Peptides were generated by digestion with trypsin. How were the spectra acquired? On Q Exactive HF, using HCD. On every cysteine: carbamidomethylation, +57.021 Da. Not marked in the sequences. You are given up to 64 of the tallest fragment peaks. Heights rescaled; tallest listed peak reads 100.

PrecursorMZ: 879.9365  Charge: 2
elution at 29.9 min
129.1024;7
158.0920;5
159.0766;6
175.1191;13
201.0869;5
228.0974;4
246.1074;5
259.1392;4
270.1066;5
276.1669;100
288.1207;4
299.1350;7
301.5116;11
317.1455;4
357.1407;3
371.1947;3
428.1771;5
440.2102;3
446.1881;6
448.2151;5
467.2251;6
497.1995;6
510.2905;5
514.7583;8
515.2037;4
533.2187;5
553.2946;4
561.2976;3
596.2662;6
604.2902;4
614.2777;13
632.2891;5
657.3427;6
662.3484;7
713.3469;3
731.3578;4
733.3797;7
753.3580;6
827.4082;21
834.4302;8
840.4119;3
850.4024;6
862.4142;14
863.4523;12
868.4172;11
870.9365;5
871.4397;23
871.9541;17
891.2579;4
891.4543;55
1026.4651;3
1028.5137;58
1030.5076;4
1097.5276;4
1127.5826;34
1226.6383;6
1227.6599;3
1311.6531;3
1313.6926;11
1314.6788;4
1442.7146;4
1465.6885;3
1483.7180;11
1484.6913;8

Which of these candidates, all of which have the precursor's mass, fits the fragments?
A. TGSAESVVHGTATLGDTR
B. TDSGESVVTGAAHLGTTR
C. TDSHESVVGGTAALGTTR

Best fit: A
Matched b and y ions per candidate: 26 for A, 3 for B and 3 for C.

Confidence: almost certain
Labelled peaks:
158.0920  y1-NH3
159.0766  b2
175.1191  y1
201.0869  int. AE
228.0974  b3-H2O
246.1074  b3
259.1392  y2-NH3
270.1066  int. SAE-H2O
276.1669  y2
288.1207  int. SAE
299.1350  b4-H2O
317.1455  b4
428.1771  b5-H2O
446.1881  b5
448.2151  y4
514.7583  y10++
515.2037  b6-H2O
533.2187  b6
561.2976  y5
604.2902  a7
614.2777  b7-H2O
632.2891  b7
657.3427  y13++
662.3484  y6
713.3469  b8-H2O
731.3578  b8
733.3797  y7
834.4302  y8
850.4024  b9-H2O
868.4172  b9
870.9365  p-H2O++
891.4543  y9
1028.5137  y10
1097.5276  b12
1127.5826  y11
1226.6383  y12
1311.6531  b14
1313.6926  y13
1442.7146  y14
1465.6885  b16-H2O
1483.7180  b16